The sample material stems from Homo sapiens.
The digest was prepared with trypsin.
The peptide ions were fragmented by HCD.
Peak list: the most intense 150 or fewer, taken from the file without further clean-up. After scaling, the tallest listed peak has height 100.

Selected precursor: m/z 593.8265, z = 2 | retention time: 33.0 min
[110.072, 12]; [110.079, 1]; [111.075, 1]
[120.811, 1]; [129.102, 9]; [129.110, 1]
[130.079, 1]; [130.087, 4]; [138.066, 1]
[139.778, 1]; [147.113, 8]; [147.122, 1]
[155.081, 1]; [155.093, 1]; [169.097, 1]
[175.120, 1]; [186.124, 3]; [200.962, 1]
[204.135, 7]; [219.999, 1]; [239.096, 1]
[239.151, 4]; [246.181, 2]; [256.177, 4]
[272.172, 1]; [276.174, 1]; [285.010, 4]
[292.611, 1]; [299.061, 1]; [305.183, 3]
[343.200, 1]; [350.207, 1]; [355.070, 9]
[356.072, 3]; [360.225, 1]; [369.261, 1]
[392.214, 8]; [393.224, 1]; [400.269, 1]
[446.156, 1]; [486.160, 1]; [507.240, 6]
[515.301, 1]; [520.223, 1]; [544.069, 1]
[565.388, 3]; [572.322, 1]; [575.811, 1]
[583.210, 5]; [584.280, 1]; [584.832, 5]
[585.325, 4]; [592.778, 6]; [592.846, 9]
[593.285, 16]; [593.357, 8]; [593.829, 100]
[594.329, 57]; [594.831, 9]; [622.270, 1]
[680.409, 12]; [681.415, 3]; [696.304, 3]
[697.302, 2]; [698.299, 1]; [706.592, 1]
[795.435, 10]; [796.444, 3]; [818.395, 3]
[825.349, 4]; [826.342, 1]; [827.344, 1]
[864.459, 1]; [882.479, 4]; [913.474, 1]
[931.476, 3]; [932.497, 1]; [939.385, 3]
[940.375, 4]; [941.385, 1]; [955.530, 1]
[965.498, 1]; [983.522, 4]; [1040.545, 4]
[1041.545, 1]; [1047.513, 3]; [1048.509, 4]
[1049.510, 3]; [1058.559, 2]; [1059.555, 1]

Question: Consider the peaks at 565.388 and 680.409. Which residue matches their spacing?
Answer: They sit 115.021 apart, and that matches aspartate (D) (residue mass 115.027).

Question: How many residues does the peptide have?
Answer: Residue count: 11.

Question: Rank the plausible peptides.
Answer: VRLPVDDSTGK - near certain

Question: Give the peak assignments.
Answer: 129.102 y1-H2O+, 130.087 y1-NH3+, 147.113 y1+, 186.124 y2-H2O+, 204.135 y2+, 239.151 b2-NH3+, 256.177 b2+, 305.183 y3+, 369.261 b3+, 392.214 y4+, 507.240 y5+, 565.388 b5+, 593.829 precursor++, 594.329 precursor++ M+1, 594.831 precursor++ M+2, 622.270 y6+, 680.409 b6+, 681.415 b6+ M+1, 795.435 b7+, 796.444 b7+ M+1, 818.395 y8+, 864.459 b8-H2O+, 882.479 b8+, 913.474 y9-H2O+, 931.476 y9+, 965.498 b9-H2O+, 983.522 b9+, 1040.545 b10+, 1041.545 b10+ M+1